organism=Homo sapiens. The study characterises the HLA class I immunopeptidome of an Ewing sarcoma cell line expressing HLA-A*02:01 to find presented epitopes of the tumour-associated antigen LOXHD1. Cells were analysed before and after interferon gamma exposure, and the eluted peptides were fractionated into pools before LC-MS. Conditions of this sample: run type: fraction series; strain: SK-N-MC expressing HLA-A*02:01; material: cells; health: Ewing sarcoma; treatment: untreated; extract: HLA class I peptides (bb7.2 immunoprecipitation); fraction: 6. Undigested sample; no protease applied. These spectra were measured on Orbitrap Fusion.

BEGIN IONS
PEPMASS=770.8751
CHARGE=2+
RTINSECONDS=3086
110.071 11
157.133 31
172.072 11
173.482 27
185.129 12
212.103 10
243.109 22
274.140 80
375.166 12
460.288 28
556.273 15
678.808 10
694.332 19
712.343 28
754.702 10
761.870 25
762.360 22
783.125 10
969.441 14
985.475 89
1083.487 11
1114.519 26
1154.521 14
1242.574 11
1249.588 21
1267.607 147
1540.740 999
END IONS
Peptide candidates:
1) ALNGAEPNYHSLPSA - 90%
Modifications: none; Elemental formula: C67H101N19O23; Calculated mass: 1539.7318 Da; Error: +2.5 ppm; Matched intensity: 92%; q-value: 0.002; Residues whose order the peaks leave open: A1-L2, G4-A5, P7-S11, P13-A15
Annotation: 274.140 = y3, 985.475 = y9, 1114.519 = y10, 1242.574 = y12, 678.808 = y13²⁺, 185.129 = b2, 556.273 = b6, 1154.521 = b11, 1267.607 = b12, 1249.588 = b12-H2O, 157.133 = a2, 761.870 = precursor-H2O²⁺, 762.360 = precursor-NH3²⁺, 1540.740 = precursor, 243.109 = internal NGA, 375.166 = internal PNY, 712.343 = internal PNYHSL, 110.071 = imm H